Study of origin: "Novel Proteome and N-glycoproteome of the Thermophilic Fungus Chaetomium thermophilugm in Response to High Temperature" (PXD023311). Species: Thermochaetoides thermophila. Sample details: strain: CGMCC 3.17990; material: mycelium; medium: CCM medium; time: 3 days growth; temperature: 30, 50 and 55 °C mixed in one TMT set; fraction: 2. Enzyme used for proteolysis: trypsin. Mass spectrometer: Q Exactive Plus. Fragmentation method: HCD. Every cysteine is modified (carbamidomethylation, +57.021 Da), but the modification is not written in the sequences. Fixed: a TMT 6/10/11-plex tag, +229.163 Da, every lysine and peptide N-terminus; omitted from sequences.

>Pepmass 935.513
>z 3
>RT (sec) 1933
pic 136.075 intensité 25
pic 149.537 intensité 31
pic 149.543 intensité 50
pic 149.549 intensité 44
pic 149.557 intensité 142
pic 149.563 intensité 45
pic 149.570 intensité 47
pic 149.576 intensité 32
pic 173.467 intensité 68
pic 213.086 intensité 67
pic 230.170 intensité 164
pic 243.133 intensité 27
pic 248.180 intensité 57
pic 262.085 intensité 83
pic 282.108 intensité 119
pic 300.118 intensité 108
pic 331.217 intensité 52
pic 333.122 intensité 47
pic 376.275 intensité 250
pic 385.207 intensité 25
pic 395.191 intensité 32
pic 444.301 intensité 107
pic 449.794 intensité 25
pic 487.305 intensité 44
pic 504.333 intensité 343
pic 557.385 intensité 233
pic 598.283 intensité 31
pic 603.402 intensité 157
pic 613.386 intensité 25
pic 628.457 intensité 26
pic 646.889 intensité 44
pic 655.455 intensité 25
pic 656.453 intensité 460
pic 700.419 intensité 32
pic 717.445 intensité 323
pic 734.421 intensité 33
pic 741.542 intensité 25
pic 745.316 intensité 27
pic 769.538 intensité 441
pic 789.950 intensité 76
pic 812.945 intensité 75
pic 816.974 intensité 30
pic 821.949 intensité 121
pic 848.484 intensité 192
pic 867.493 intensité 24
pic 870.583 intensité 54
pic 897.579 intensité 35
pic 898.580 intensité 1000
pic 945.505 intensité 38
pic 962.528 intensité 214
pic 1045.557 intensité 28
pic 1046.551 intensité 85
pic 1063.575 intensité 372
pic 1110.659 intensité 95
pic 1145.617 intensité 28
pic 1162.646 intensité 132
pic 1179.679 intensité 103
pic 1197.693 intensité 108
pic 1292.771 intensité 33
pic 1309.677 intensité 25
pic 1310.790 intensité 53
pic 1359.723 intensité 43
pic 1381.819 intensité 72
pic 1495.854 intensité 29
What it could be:
  TILVIEPDSLANM(ox)VTNMNVQK - 0.99
Chemical formula: C116[13C]8H212N28[15N]2O38S2; Backbone bonds with an ion: 18 of 20; From protein: Glucanase (CTHT_0050750, G0SD43); Organism: Chaetomium thermophilum; Observed mass: 2803.517 Da; Residues whose order the peaks leave open: P7-D8, L10-A11
Ion assignments: 376.275 = y1 +K; 504.333 = y2 +Q; 603.402 = y3 +V; 717.445 = y4 +N; 848.484 = y5 +M; 962.528 = y6 +N; 1063.575 = y7 +T; 1162.646 = y8 +V; 1309.677 = y9 +M(ox); 331.217 = b1 +T; 444.301 = b2 +I; 557.385 = b3 +L; 656.453 = b4 +V; 769.538 = b5 +I; 898.580 = b6 +E; 1110.659 = b8 +PD; 1197.693 = b9 +S; 1381.819 = b11 +LA; 1495.854 = b12 +N; 487.305 = y2-NH3; 700.419 = y4-NH3; 945.505 = y6-NH3; 1045.557 = y7-H2O; 1046.551 = y7-NH3; 1145.617 = y8-NH3; 1359.723 = y10-CH4SO; 1179.679 = b9-H2O; 1292.771 = b10-H2O; 628.457 = a4; 741.542 = a5; 870.583 = a6; 213.086 = internal-PD; 243.133 = internal-IE; 262.085 = internal-NM(ox); 282.108 = internal-PDS-H2O; 300.118 = internal-PDS; 333.122 = internal-ANM(ox); 598.283 = internal-PDSLAN; 230.170 = intact tag